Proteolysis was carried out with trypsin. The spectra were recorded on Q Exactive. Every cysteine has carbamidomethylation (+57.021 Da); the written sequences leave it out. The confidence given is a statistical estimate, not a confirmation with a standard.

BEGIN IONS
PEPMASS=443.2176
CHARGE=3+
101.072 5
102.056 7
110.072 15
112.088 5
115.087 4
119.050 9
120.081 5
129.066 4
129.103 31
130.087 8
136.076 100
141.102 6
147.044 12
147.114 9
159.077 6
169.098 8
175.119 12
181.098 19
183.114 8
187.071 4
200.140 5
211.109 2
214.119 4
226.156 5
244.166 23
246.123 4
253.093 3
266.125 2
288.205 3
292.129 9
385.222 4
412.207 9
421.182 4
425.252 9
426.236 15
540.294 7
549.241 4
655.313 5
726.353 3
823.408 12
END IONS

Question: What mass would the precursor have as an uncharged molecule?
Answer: 1326.631 Da. Working: subtract the proton mass 1.00728 from the m/z, then multiply by 3.

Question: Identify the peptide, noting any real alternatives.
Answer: YQVNPADHQQK, almost certain, 99%

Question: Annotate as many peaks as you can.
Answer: Q immonium at 101.07 | H immonium at 110.07 | y1-H2O at 129.10 | y1-NH3 at 130.09 | Y immonium at 136.08 | int(PA-CO) at 141.10 | y1 at 147.11 | int(AD-CO) at 159.08 | int(PA) at 169.10 | int(AD) at 187.07 | int(VN) at 214.12 | int(DH) at 253.09 | int(HQ) at 266.13 | b2 at 292.13 | y3-H2O at 385.22 | y7 2+ at 412.21 | int(PADH) at 421.18 | y4 at 540.29 | int(PADHQ) at 549.24 | y5 at 655.31 | y6 at 726.35 | y7 at 823.41

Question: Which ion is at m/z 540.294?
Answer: m/z 540.294 is due to y4, that is, the last 4 residues (HQQK), charge 1+.

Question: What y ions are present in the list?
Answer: y1, y4, y5, y6 and y7.

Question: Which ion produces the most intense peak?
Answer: The ion Y immonium accounts for m/z 136.076: the immonium ion of tyrosine.

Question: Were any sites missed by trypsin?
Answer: There are none.